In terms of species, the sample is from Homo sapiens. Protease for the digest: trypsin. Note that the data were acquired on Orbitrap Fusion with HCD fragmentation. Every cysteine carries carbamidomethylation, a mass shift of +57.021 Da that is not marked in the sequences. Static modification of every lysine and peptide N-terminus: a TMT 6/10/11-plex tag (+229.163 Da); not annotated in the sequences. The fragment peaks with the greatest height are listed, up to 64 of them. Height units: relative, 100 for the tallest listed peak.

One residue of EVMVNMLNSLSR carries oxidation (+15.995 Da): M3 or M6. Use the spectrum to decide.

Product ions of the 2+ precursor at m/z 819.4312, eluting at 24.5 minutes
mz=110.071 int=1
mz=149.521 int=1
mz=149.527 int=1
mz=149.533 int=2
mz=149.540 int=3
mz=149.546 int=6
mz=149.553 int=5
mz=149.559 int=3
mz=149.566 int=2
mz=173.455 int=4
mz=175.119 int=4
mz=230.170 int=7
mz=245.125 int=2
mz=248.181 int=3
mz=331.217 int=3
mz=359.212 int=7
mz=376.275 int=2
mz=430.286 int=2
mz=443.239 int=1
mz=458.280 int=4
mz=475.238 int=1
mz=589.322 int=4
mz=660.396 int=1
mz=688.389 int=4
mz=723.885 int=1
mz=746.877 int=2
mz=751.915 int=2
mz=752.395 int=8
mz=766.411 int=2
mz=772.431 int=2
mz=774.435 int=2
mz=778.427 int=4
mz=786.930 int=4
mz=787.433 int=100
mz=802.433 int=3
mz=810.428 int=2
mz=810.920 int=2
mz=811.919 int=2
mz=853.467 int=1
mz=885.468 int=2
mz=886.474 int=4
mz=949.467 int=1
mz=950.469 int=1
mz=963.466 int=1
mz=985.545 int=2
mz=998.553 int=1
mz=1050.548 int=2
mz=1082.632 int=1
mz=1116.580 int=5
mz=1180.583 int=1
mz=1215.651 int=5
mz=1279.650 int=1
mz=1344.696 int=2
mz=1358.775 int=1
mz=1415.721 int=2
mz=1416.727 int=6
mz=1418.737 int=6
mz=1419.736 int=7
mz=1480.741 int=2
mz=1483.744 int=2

site: M6 | peptide: EVMVNM(+15.99)LNSLSR. ion(s): b3 at 589.322, b4 at 688.389 and y8 at 950.469 | fits: M6 | does not fit: M3.

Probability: 99%
Fragment ions: 175.119: y1, 230.170: tag ion, 245.125: y2-NH3, 331.217: a1, 359.212: b1, 430.286: a2, 458.280: b2, 589.322: b3, 660.396: a4, 688.389: b4, 772.431: y7-CH4SO, 774.435: a5, 787.433: prec-CH4SO 2+, 802.433: b5, 810.428: prec-H2O 2+, 810.920: prec-NH3 2+, 885.468: b6-CH4SO, 886.474: y8-CH4SO, 949.467: b6, 950.469: y8, 985.545: y9-CH4SO, 998.553: b7-CH4SO, 1116.580: y10-CH4SO, 1180.583: y10, 1215.651: y11-CH4SO, 1279.650: y11